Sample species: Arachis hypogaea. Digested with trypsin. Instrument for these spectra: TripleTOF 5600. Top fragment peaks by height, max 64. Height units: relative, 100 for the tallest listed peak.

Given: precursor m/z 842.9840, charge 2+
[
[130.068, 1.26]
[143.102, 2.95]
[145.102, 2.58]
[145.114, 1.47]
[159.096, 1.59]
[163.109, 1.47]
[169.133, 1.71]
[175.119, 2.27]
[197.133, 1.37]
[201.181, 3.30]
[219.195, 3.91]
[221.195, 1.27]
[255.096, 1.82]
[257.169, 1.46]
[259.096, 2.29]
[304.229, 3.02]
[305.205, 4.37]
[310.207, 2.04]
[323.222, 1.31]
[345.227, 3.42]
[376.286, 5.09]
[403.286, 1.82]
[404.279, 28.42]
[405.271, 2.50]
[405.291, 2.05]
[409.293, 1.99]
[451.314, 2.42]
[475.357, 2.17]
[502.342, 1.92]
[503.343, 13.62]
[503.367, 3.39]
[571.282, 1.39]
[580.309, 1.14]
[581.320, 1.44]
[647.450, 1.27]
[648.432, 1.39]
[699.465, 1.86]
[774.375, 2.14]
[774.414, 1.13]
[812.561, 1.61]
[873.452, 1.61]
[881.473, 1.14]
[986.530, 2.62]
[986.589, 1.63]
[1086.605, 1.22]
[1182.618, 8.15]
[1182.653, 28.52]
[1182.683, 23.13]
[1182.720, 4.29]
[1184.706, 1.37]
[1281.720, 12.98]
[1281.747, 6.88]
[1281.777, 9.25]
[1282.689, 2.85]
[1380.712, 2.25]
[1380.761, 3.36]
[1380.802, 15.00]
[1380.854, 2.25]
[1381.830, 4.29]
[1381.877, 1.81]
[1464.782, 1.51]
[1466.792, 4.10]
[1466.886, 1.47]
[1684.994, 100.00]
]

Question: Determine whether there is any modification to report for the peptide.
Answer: Reportable modification: yes; an iTRAQ 8-plex tag on the N-terminus.

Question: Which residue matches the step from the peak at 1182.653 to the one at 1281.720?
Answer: Measured gap 99.067 versus residue mass 99.068: a match to valine (V).

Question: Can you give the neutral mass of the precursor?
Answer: 1683.953 Da, from (m/z − 1.00728) × 2.

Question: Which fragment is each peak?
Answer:
175.119 y1+ +R
345.227 y3+ +GL
774.375 y6+ +WNE
873.452 y7+ +V
986.530 y8+ +I
1182.653 y10+ +PV
1281.720 y11+ +V
404.279 b1+ +[+304.2054]-V
503.343 b2+ +V
699.465 b4+ +PV
812.561 b5+ +I
571.282 y5-NH3+
1380.802 b10-NH3+
376.286 a1+
475.357 a2+
1684.994 precursor+
310.207 int. PVI

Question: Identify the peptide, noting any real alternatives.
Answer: [+304.2054]-VVPVIVWNEGLR - confident, 99%

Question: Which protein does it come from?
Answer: N-acetyltransferase domain-containing protein (Ahy_A08g038253, A0A445BSY9), residues 21 to 32 (shared; other genes: 1).

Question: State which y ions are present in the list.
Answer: y1, y3, y6, y7, y8, y10 and y11.

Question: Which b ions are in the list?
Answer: b1, b2, b4 and b5.